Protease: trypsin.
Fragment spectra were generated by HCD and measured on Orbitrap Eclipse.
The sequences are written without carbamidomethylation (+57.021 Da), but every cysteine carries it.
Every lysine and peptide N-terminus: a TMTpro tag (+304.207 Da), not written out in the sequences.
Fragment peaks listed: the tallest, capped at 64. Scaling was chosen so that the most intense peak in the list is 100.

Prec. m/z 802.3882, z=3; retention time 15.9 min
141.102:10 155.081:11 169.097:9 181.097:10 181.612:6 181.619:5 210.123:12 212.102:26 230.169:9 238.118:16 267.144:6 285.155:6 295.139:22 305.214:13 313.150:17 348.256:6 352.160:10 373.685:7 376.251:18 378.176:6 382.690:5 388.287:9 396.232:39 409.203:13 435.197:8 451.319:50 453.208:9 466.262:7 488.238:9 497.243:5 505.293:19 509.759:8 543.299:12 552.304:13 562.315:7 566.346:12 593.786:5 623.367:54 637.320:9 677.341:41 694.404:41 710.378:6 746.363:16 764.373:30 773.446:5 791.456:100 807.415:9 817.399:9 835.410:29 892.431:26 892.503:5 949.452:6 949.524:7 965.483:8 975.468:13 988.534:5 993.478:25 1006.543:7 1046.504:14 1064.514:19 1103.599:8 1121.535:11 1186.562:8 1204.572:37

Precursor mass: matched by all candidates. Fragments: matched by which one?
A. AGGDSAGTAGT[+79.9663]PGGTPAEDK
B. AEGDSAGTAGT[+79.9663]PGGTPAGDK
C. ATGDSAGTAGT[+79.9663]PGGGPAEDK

Option B. Number of matched b and y ions: 3 for A, 21 for B and 5 for C.

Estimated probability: 99%
Labelled peaks:
- y1, 451.319
- y2, 566.346
- y3, 623.367
- y4, 694.404
- y5, 791.456
- y5(2+), 396.232
- y6, 892.503
- y7, 949.524
- y8, 1006.543
- y9, 1103.599
- y9(2+), 552.304
- b1, 376.251
- b2, 505.293
- b3, 562.315
- b4, 677.341
- b5, 764.373
- b6, 835.410
- b7, 892.431
- b8, 993.478
- b9, 1064.514
- b10, 1121.535
- y5-H2O, 773.446
- y7-H2O(2+), 466.262
- y8-H2O, 988.534
- y9-H2O(2+), 543.299
- b5-H2O, 746.363
- b6-H2O, 817.399
- b8-H2O, 975.468
- b9-H2O, 1046.504
- b11-H3PO4, 1204.572
- a1, 348.256
- a6, 807.415
- a8, 965.483
- PA-CO internal, 141.102
- PG internal, 155.081
- PA internal, 169.097
- PGG internal, 212.102
- PGGT internal, 313.150
- tag ion, 305.214